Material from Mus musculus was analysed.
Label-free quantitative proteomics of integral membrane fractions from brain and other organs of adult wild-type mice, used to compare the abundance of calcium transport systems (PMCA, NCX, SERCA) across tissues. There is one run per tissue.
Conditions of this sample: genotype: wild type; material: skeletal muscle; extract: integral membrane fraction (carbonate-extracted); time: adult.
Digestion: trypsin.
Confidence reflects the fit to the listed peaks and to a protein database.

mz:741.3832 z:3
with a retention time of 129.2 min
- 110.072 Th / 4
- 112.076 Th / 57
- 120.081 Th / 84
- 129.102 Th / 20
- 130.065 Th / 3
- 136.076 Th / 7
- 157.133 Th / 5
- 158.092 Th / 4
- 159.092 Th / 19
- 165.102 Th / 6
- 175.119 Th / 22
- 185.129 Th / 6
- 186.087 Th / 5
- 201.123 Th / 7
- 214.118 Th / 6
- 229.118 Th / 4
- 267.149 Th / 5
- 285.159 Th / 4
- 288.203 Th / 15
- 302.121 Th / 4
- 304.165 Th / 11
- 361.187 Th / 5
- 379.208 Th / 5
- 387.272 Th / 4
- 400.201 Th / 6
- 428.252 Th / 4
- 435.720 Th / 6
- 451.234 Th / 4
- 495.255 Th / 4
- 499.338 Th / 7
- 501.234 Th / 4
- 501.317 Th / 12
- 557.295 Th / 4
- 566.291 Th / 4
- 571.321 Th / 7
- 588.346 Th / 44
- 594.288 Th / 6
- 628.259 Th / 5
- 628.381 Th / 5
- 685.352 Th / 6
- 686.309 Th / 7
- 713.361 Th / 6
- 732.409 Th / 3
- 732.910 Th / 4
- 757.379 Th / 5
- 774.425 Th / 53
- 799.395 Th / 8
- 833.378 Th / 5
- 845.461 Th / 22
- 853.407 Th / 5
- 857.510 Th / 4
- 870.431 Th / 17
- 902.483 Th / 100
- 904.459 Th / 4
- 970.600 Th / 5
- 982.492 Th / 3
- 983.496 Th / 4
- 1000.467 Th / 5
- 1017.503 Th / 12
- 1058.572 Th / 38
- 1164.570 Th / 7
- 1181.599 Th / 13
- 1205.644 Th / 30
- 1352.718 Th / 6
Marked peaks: immonium F = 120.08; a2 = 157.13; y1-NH3 = 158.09; immonium W = 159.09; y1 = 175.12; b2 = 185.13; internal AN = 186.09; internal K[Formyl]G = 214.12; y2 = 288.20; internal FK[Formyl] = 304.17; internal FK[Formyl]G = 361.19; y6-NH3^2 = 379.21; y3 = 387.27; b8^2 = 400.20; b4 = 428.25; b9^2 = 435.72; internal FFK[Formyl] = 451.23; y4 = 501.32; b5 = 557.30; y5-NH3 = 571.32; y5 = 588.35; b7 = 685.35; y6 = 774.43; b8 = 799.40; y7 = 845.46; b9-NH3 = 853.41; b9 = 870.43; y8 = 902.48; b10-NH3 = 1000.47; b10 = 1017.50; y9 = 1058.57; b11 = 1164.57; y10 = 1205.64; y11 = 1352.72
Best candidate: IAKDEGANAFFK[Formyl]GAWSNVLR [90%]
PTMs: formylation on K12
Formula: C101H152N28O29
Mass error: -0.1 ppm
Matched intensity: 73%
Bond coverage: 16 of 19
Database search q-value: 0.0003
From protein: ADP/ATP translocase 1 (Slc25a4, P48962)
Taxon: Mus musculus
Measured neutral mass: 2221.128 Da